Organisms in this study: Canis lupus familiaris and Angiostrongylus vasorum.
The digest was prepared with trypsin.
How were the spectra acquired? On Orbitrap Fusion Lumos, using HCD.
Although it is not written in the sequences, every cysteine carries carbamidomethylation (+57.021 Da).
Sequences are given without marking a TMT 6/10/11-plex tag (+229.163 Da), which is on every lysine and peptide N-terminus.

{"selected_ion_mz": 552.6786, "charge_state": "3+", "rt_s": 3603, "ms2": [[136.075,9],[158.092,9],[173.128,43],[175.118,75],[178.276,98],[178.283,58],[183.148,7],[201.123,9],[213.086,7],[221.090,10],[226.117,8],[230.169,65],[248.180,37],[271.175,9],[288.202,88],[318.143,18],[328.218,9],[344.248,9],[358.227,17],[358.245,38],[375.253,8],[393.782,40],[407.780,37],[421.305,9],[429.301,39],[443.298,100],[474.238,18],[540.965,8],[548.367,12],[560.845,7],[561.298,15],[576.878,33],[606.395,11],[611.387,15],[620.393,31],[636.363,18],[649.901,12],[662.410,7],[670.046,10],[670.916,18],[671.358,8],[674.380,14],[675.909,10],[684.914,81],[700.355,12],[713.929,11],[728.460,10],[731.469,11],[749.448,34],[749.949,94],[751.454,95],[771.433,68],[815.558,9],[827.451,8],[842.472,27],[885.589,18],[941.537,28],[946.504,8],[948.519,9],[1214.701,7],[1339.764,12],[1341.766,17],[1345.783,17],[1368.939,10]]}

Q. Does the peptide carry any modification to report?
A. Modifications to report: none.

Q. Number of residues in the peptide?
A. Length: 11 residues.

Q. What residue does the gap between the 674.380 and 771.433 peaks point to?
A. Difference 97.053, in line with proline (P) (residue mass 97.053).

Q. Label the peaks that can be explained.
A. 443.298 -> b4++ | 288.202 -> y2 | 684.914 -> b9++ | 175.118 -> y1 | 771.433 -> y7 | 230.169 -> whole tag | 358.245 -> b2++ | 407.780 -> b3++ | 576.878 -> b7++ | 620.393 -> b8++ | 941.537 -> y9 | 842.472 -> y8 | 885.589 -> b4 | 358.227 -> b1 | 611.387 -> b8-H2O++ | 561.298 -> y5 | 674.380 -> y6 | 548.367 -> b6++ | 649.901 -> y10++ | 675.909 -> b9-H2O++ | 271.175 -> y2-NH3 | 158.092 -> y1-NH3

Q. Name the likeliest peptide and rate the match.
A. QKVAPLGSELR
Reliability: near certain

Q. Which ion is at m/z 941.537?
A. m/z 941.537 represents y9, namely the last 9 residues (VAPLGSELR), charge 1+.

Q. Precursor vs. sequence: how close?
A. Theoretical m/z 552.6785; mass error +0.2 ppm.

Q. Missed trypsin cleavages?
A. 1 skipped, after K2.